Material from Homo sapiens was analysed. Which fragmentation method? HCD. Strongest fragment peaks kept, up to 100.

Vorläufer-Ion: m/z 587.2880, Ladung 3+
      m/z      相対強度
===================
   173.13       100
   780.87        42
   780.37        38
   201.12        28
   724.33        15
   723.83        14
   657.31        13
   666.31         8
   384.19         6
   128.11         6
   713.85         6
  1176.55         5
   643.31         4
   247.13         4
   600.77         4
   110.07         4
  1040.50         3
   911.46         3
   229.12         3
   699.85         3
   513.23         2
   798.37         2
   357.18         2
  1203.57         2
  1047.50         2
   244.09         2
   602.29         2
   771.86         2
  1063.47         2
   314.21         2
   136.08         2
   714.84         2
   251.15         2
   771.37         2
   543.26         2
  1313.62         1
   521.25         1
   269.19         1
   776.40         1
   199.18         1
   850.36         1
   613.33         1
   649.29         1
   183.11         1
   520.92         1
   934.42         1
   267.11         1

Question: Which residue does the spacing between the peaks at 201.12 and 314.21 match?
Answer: A gap of 113.09 fits leucine or isoleucine (L/I), residue mass 113.08.

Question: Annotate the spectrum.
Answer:
- y(2)+, 247.13
- y(3)+, 384.19
- y(4)+, 513.23
- y(6)+, 798.37
- y(7)+, 911.46
- y(8)+, 1040.50
- y(9)+, 1203.57
- y(9)++, 602.29
- y(10)++, 666.31
- y(11)++, 723.83
- y(12)++, 780.37
- b(2)+, 201.12
- b(3)+, 314.21
- y(2)-H2O+, 229.12
- y(10)-H2O+, 1313.62
- y(10)-H2O++, 657.31
- y(12)-H2O++, 771.37
- y(12)-NH3++, 771.86
- b(2)-H2O+, 183.11
- a(2)+, 173.13
- internal DQ, 244.09
- internal HL, 251.15
- internal EH, 267.11
- internal IDQ, 357.18
- Imm-H, 110.07
- Imm-Y, 136.08
- y(11)++ 13C, 724.33
- y(12)++ 13C, 780.87

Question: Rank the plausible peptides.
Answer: SIIDQYELREEHLD
Estimated probability: 0.99

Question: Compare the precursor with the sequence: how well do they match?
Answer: Calc. m/z 587.2881, error -0.2 ppm.

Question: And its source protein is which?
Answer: Beta-taxilin (TXLNB, Q8N3L3), residues 284 to 297.

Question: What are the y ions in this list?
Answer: y2, y3, y4, y6, y7, y8, y9, y10, y11 and y12.